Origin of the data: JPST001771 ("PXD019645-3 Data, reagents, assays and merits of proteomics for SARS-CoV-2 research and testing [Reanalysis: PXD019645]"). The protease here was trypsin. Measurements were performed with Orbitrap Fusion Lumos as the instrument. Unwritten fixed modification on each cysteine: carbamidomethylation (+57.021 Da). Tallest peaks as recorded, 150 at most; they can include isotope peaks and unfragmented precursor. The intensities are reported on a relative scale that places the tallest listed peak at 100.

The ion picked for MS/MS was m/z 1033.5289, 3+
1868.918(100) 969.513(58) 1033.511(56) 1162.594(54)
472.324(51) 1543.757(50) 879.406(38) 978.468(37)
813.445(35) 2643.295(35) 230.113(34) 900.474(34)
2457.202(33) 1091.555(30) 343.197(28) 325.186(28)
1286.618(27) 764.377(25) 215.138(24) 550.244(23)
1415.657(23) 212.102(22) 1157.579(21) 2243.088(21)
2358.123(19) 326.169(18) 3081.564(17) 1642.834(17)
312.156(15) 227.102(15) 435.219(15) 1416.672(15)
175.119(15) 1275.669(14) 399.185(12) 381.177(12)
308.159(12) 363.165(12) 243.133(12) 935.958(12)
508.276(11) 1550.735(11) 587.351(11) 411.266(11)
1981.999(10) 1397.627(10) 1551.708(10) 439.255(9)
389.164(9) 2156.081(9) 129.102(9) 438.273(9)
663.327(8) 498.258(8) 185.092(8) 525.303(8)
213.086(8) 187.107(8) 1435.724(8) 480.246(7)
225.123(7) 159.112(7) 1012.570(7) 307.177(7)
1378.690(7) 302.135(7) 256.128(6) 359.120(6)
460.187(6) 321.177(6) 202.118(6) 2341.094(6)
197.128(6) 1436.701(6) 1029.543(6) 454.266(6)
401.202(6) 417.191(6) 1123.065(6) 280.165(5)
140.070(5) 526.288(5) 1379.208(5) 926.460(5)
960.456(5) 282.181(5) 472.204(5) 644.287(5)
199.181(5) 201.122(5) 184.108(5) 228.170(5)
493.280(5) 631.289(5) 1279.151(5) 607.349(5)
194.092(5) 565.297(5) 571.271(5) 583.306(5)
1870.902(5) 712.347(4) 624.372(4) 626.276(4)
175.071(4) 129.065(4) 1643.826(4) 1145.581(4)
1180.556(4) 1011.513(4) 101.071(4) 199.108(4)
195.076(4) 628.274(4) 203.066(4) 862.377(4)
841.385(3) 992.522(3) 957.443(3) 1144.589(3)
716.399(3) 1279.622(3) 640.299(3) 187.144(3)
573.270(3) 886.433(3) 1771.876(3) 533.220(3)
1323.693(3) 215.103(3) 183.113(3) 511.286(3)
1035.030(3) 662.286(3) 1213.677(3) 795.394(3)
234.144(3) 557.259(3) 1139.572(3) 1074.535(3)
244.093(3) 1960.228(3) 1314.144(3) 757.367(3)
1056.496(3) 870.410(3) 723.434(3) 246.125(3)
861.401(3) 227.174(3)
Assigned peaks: y_1 +R (175.119), y_4 +ALL (472.324), y_5 +D (587.351), y_6 +E (716.399), y_7 +P (813.445), y_8 +S (900.474), y_10 +EQ (1157.579), y_11 +E (1286.618), y_12 +E (1415.657), y_13 +K (1543.757), y_14 +V (1642.834), y_15 +E (1771.876), y_15^2 (886.433), y_16 +P (1868.918), y_17 +L (1981.999), y_19 +SS (2156.081), y_20 +S (2243.088), y_21 +D (2358.123), y_22 +V (2457.202), y_24 +SV (2643.295), y_25^2 +I (1378.690), b_2 +QT (230.113), b_3 +L (343.197), b_24^2 (1314.144), y_9-NH3 (1011.513), y_10-H2O (1139.572), y_16-NH3^2 (926.460), y_21-NH3 (2341.094), b_2-H2O (212.102), b_2-NH3 (213.086), b_3-H2O (325.186), b_3-NH3 (326.169), b_4-H2O (438.273), b_4-NH3 (439.255), b_5-H2O (525.303), b_5-NH3 (526.288), b_6-H2O (624.372), b_7-H2O (723.434), a_1 (101.071), a_2 (202.118), int(SV-CO) (159.112), int(SS) (175.071), int(IS-H2O) (183.113), int(SP) (185.092), int(SV) (187.107), int(TL-CO) (187.144), int(TL-H2O) (197.128), int(PE-CO) (199.108), int(LI-CO) (199.181), int(IS) (201.122), int(DS) (203.066), int(VD) (215.103), int(TL) (215.138), int(PE) (227.102), int(LI) (227.174), int(VK) (228.170), int(VDS) (302.135), int(VDSS) (389.164), int(SVVD) (401.202), int(PEVK) (454.266), int(PEVKE) (583.306), int(PEVKEE) (712.347), y_12 isotope (1416.672), y_14 isotope (1643.826)
Proposed peptide: QTLISVVDSSSLPEVKEEEQSPEDALLR (99%)
Modified residues: none
Elemental formula: C132H220N34O51
Calculated monoisotopic mass: 3097.5667 Da
Error: -0.6 ppm
Bond coverage: 21 of 27
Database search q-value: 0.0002
Measured neutral mass: 3097.565 Da
Order taken from the database: Q1-T2, S5-V6, E19-Q20, A25-L27
Probably mixed in: EISSVDCIALVDTIDNSSK (2+, m/z 1033.50): y_2 (234.144), b_2 (243.133), y_3 (321.177), y_4 (435.219), y_5 (550.244), b_6 (631.289), y_6 (663.327), y_7 (764.377), y_8 (879.406), y_9 (978.468), y_10 (1091.555), y_11 (1162.594), y_12 (1275.669), y_14 (1550.735)